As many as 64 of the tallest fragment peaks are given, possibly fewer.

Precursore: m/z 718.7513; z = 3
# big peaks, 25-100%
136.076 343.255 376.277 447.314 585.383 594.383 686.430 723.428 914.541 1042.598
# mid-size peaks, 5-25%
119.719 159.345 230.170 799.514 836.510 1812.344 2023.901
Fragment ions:
376.277	y1 +K(+229.16)
447.314	y2 +A
594.383	y3 +F
723.428	y4 +E
836.510	y5 +L
343.255	b1 +(+229.16)-L
585.383	b3 +LE
686.430	b4 +T
799.514	b5 +I
914.541	b6 +D
1042.598	b7 +Q
136.076	immonium Y
230.170	intact tag
Peptide: (+229.16)-LLETIDQLYLEFAK(+229.16), confident
Molecular formula: C96[13C]8H166N18[15N]2O28
Precursor error: -3.2 ppm
Share of listed intensity explained: 91%
Cleavages seen: 11 of 13
From protein: Alpha-actinin-1 isoform X6 (actn1, A0AB32T375)
Organism: Danio rerio
Measured neutral mass: 2153.232 Da
Order not shown by the fragments: L2-E3, L8-Y9

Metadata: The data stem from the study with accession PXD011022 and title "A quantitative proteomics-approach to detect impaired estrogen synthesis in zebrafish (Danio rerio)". Source organism: Danio rerio. Conditions of this sample: material: testis; time: 21 days exposure. Digestion was done with trypsin. Mass spectrometer: Q Exactive.